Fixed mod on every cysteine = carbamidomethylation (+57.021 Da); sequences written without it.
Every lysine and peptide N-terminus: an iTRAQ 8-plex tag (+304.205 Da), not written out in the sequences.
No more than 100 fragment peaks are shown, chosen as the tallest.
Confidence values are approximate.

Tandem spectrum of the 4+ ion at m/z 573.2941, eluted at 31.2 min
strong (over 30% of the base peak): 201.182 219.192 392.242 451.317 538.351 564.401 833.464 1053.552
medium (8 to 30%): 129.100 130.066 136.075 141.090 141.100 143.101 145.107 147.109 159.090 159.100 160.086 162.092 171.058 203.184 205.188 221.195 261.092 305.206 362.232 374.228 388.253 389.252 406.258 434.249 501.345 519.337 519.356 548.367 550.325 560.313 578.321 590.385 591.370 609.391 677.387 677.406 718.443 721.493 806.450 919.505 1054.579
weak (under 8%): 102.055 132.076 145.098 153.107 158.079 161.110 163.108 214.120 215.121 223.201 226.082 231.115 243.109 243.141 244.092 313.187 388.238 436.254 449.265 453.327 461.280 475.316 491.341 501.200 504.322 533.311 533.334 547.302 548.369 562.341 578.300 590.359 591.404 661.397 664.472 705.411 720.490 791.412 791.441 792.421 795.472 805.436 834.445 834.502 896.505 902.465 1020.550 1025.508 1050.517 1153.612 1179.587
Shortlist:
* SWVNQMESQTGEASK	99%
Modified residues: only the fixed ones | Chemical formula: C83[13C]14H156N26[15N]2O33S | Monoisotopic mass: 2289.1521 Da | Cleavages seen: 11 of 14 | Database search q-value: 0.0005 | Protein: Ras GTPase-activating-like protein IQGAP1 (Iqgap1, Q9JKF1) | Position in protein: 1097-1111 | Precursor neutral mass: 2289.147 Da | Residues the ladder does not order: S8-Q9, T10-E12
What each peak is:
102.055 → immonium E
159.090 → immonium W
392.242 → b1
451.317 → y1
538.351 → y2
547.302 → y8-H2O++
550.325 → a2
560.313 → b2-H2O
578.321 → b2
591.370 → y3-H2O
609.391 → y3
677.387 → b3
791.441 → b4
896.505 → y6
902.465 → b5-NH3
919.505 → b5
1050.517 → b6
1179.587 → b7
Probable second peptide in the scan: TIAQDYGVLK (3+, m/z 572.67): y2 564.401, b3 590.385, b4 718.443, y4 720.490, b5 833.464, b7 1053.552

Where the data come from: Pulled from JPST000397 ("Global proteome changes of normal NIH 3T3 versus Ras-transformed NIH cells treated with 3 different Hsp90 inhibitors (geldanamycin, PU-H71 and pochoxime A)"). The material is from Mus musculus. Recorded for this sample: material: cultured fibroblast cells; time: 24 h treatment; medium: DMEM with 10% fetal bovine serum; mixed in run: normal NIH-3T3 and Ras-transformed NIH-3T3 cells treated with vehicle (DMSO), geldanamycin, PU-H71 or pochoxime A. Digestion protease: trypsin. Spectra from TripleTOF 5600.